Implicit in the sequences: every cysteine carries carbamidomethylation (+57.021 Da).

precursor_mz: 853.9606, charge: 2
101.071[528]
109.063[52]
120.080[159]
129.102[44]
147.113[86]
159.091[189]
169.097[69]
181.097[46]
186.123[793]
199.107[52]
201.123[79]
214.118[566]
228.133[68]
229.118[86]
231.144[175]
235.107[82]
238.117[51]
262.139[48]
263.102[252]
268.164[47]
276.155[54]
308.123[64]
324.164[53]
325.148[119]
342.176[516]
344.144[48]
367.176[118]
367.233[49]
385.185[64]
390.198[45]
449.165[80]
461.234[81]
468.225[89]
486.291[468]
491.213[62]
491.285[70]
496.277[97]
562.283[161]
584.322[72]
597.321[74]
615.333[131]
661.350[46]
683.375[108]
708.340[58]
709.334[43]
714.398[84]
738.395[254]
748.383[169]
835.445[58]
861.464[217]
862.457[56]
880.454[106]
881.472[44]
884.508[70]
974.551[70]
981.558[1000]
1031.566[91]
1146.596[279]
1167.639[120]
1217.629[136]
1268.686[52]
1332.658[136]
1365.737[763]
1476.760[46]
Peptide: NVQPTWPGLVEPLEK
Assignment confidence: 0.99
Modifications: none
Elemental formula: C79H123N19O23
Precursor error: +1.6 ppm
Share of listed intensity explained: 71%
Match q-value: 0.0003
Measured neutral mass: 1705.907 Da
Order not shown by the fragments: N1-V2, G8-L9, P12-L13
Assigned peaks:
ion	m/z
imm(Q)	101.071
y1-18	129.102
y1	147.113
imm(W)	159.091
int(PT-18)	181.097
a2	186.123
int(PT)	199.107
int(VE-28)	201.123
b2	214.118
int(VQ)	228.133
int(VE)	229.118
int(PGL)	268.164
y2	276.155
b3-18	324.164
b3-17	325.148
b3	342.176
int(PTW-18)	367.176
int(PGLV)	367.233
int(PTW)	385.185
y4	486.291
y9^2	491.285
int(PGLVE)	496.277
y10^2	584.322
y5-18	597.321
y5	615.333
y12^2	683.375
b6-18	708.340
b6-17	709.334
y6	714.398
y13-18^2	738.395
y8	884.508
y9	981.558
y10	1167.639
y11	1268.686
y12	1365.737
y13-17	1476.760

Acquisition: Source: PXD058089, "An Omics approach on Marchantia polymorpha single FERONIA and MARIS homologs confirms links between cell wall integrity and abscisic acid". This sample is of Marchantia polymorpha origin. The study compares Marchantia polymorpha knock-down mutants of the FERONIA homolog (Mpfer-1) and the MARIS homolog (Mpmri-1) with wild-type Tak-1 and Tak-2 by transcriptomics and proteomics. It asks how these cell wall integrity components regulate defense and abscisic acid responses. Recorded for this sample: run type: fraction series; material: thallus with rhizoids; pooled conditions: Tak-1, Tak-2, Mpfer-1, Mpmri-1; extract: strong cation exchange fractionation; fraction: SCX fraction 5. Protease used: trypsin. The mass spectrometer used was Q Exactive Plus, with HCD as the fragmentation method.